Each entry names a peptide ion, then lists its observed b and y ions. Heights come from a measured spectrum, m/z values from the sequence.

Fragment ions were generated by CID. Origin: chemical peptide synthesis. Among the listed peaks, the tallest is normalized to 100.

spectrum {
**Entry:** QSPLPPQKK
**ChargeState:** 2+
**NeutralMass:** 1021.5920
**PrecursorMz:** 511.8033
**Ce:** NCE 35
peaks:
147.113:3 (y1);
216.098:5 (b2);
275.208:4 (y2);
299.190:2 (y5^2);
313.151:4 (b3);
355.732:3 (y6^2);
403.266:5 (y3);
404.258:20 (y7^2);
426.235:11 (b4);
447.774:18 (y8^2);
500.319:100 (y4);
523.287:2 (b5);
597.372:27 (y5);
620.340:7 (b6);
710.456:5 (y6);
748.399:2 (b7);
807.509:20 (y7);
876.494:6 (b8);
894.541:4 (y8)
}

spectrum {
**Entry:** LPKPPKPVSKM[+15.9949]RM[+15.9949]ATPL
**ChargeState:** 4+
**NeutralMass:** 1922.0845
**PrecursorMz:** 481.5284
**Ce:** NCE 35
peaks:
170.123:1 (b3^2);
211.144:3 (b2);
221.151:1 (b6^3);
229.155:25 (y2);
253.502:1 (b7^3);
267.176:1 (b5^2);
327.174:1 (y8^3);
330.202:1 (y3);
331.223:14 (b6^2);
339.239:3 (b3);
356.184:1 (y9^3);
379.750:2 (b7^2);
389.207:1 (y10^3);
401.239:1 (y4);
407.246:2 (b11^3);
421.558:35 (y11^3);
426.209:1 (y7^2);
429.284:8 (b8^2);
436.292:1 (b4);
459.280:5 (b12^3);
464.256:6 (y12^3);
490.257:3 (y8^2);
508.291:3 (b13^3);
528.958:13 (y14^3);
531.970:4 (b14^3);
533.345:1 (b5);
536.847:1 (b10^2);
548.275:9 (y5);
565.653:100 (b15^3);
571.656:20 (y15^3);
583.307:13 (y10^2);
604.007:95 (y16^3);
610.365:2 (b11^2);
631.833:49 (y11^2);
661.440:9 (b6);
688.416:1 (b12^2);
695.881:1 (y12^2);
704.376:1 (y6);
744.407:2 (y13^2);
758.492:1 (b7);
761.933:3 (b13^2);
792.934:34 (y14^2);
797.452:1 (b14^2);
847.976:1 (b15^2);
851.411:1 (y7);
856.981:1 (y15^2);
857.561:1 (b8);
944.593:1 (b9);
1066.538:1 (y9)
}

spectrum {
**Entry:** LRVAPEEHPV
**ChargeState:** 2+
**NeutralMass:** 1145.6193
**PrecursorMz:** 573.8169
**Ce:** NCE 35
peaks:
215.139:48 (y2);
269.179:3 (b5^2);
270.192:2 (b2);
352.198:7 (y3);
369.261:9 (b3);
398.222:6 (b7^2);
439.224:14 (y8^2);
440.298:18 (b4);
466.751:84 (b8^2);
481.241:26 (y4);
537.351:18 (b5);
666.393:25 (b6);
707.336:6 (y6);
778.373:2 (y7);
795.436:35 (b7);
932.495:100 (b8);
1029.548:1 (b9);
1033.542:2 (y9)
}

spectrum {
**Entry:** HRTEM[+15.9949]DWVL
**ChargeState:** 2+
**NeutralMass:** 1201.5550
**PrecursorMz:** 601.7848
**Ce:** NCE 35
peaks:
231.170:2 (y2);
294.167:2 (b2);
336.150:1 (b5^2);
393.664:8 (b6^2);
395.215:1 (b3);
417.250:1 (y3);
486.703:44 (b7^2);
524.258:1 (b4);
536.237:100 (b8^2);
671.293:1 (b5);
679.312:1 (y5);
786.320:10 (b6);
808.355:1 (y6);
909.402:1 (y7);
972.399:7 (b7);
1065.503:1 (y8);
1071.468:1 (b8)
}

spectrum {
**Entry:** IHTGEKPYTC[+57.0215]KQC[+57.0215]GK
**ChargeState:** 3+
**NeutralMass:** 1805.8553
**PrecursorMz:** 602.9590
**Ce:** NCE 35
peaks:
182.586:1 (y3^2);
204.134:1 (y2);
205.113:1 (b4^2);
251.150:22 (b2);
333.682:1 (b6^2);
352.198:3 (b3);
364.165:2 (y3);
382.208:1 (b7^2);
390.678:1 (y6^2);
409.219:1 (b4);
441.202:1 (y7^2);
463.740:1 (b8^2);
492.223:2 (y4);
522.734:1 (y8^2);
538.262:2 (b5);
571.260:7 (y9^2);
594.279:3 (b10^2);
620.318:1 (y5);
635.308:8 (y10^2);
658.327:1 (b11^2);
666.357:1 (b6);
699.829:2 (y11^2);
722.356:1 (b12^2);
728.340:27 (y12^2);
763.410:1 (b7);
778.863:100 (y13^2);
780.349:18 (y6);
802.371:1 (b13^2);
830.882:5 (b14^2);
847.393:1 (y14^2);
881.397:2 (y7);
926.473:1 (b8);
1027.521:1 (b9);
1044.460:1 (y8);
1141.513:3 (y9);
1187.551:1 (b10);
1269.608:1 (y10);
1315.646:1 (b11)
}